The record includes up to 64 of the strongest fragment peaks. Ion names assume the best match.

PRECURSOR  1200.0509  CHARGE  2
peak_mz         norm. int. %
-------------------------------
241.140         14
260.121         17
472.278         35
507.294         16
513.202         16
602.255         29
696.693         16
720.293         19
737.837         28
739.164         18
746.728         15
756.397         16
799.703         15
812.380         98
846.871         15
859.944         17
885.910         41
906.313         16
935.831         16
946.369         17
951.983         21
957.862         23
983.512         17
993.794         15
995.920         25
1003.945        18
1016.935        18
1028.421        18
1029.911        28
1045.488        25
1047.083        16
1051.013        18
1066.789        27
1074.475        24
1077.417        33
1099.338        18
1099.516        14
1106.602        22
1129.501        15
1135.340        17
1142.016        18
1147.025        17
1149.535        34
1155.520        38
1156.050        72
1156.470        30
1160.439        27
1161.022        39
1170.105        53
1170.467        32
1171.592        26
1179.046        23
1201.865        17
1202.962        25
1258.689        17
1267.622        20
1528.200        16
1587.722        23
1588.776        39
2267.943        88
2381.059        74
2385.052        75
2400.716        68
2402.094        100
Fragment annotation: 602.255: y5, 812.380: y7 +PI, 1149.535: y10 +HTV, 260.121: b3 +TTG, 472.278: b5 +IV, 1587.722: b16, 1045.488: b20 2+, 1155.520: b22 2+ +GY
Proposed peptide: TTGIVM(+15.99)DSGDGVTHTVPIYEGYA
Certainty: more likely than not
Measured neutral mass: 2398.087 Da

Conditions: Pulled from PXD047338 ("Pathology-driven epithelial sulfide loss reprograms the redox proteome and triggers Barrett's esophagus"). The specimen is from Homo sapiens. Sample details: material: esophageal biopsy. Digestion was done with trypsin. Mass spectrometer used: timsTOF Pro 2.